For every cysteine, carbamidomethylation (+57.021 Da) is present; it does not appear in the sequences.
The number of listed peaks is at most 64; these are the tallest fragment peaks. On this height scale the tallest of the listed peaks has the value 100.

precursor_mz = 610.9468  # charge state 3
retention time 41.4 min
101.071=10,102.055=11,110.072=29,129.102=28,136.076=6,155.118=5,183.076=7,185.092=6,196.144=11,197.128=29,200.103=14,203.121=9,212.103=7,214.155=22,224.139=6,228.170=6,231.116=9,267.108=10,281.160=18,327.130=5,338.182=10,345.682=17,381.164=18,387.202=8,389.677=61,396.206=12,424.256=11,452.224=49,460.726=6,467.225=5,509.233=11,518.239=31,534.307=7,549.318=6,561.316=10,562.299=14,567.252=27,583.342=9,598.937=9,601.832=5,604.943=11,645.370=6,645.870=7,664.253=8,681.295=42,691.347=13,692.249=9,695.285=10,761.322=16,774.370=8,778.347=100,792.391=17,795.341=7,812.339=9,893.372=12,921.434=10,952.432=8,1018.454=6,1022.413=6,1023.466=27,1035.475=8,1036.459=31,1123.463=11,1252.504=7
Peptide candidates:
1) QLSIHETEDPNDNRY - 99%
Modifications: none | Precursor mass error: +0.3 ppm | Bonds covered: 11 of 14 | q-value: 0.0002 | From protein: Sodium/potassium-transporting ATPase subunit alpha-3 (ATP1A3, P13637) | Residues: 479-493 | Taxon: Homo sapiens | Residues whose order the peaks leave open: Q1-L2, S3-I4, R14-Y15
Interpreted peaks:
- 778.347: y6
- 389.677: y6++
- 452.224: y3
- 681.295: y5
- 1036.459: b9-NH3
- 518.239: b9-H2O++
- 110.072: Imm-H
- 567.252: y4
- 214.155: a2
- 381.164: y6-NH3++
- 281.160: b5-H2O++
- 792.391: b7-NH3
- 345.682: b6-H2O++
- 761.322: y6-NH3
- 562.299: b5-NH3
- 396.206: b7-H2O++
- 893.372: y7
- 102.055: Imm-E
- 424.256: b4-H2O
- 604.943: prec-H2O+++
- 1123.463: y9
- 101.071: a1
- 338.182: y2
- 921.434: b8-NH3
- 695.285: y11++
- 267.108: int. HE
- 561.316: b5-H2O
- 1035.475: b9-H2O
- 212.103: int. PN
- 1252.504: y10
- 795.341: y13++
- 224.139: b2-H2O
- 1022.413: y8
- 136.076: Imm-Y
- 460.726: b8-H2O++
- 327.130: int. DPN
- 467.225: int. SIHE

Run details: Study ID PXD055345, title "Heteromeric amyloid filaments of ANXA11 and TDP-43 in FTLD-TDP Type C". Sample: Homo sapiens. Sample details: material: prefrontal cortex, sarkosyl-insoluble filament extract; clinical group: FTLD-TDP type C; extract: sarkosyl-insoluble, chymotrypsin digest; fraction: 1. Digestion of the proteins employed chymotrypsin. Measured on Q Exactive Plus (HCD).